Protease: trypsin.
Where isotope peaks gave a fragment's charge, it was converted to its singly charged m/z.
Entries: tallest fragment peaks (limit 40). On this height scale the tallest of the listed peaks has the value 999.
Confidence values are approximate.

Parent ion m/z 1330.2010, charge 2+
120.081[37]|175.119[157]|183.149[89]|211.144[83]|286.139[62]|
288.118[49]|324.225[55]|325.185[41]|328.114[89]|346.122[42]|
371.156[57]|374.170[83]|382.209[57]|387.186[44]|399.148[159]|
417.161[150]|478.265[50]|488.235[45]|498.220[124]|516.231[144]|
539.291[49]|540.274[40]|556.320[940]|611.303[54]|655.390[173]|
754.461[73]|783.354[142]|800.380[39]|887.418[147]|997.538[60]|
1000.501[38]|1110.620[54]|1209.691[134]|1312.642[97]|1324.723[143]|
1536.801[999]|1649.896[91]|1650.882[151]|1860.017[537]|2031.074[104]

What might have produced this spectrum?
ETDAVLGNPILPDDVLNEVVPGNIR
Reliability: 99%
Competing matches: none found

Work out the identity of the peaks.
y1 175.119
y5 556.320
y6 655.390
y7 754.461
y9 997.538
y10 1110.620
y11 1209.691
y12 1324.723
y14 1536.801
y15 1649.896
y17 1860.017
y19 2031.074
b3 346.122
b4 417.161
b5 516.231
b8 800.380
y5-17 539.291
b3-18 328.114
b4-18 399.148
b5-18 498.220
b6-18 611.303
b8-17 783.354
a5 488.235
internal PI-28 183.149
internal PI 211.144
internal DAV 286.139
internal TDA 288.118
internal PIL 324.225
internal NPI 325.185
internal LGNP 382.209
internal TDAV 387.186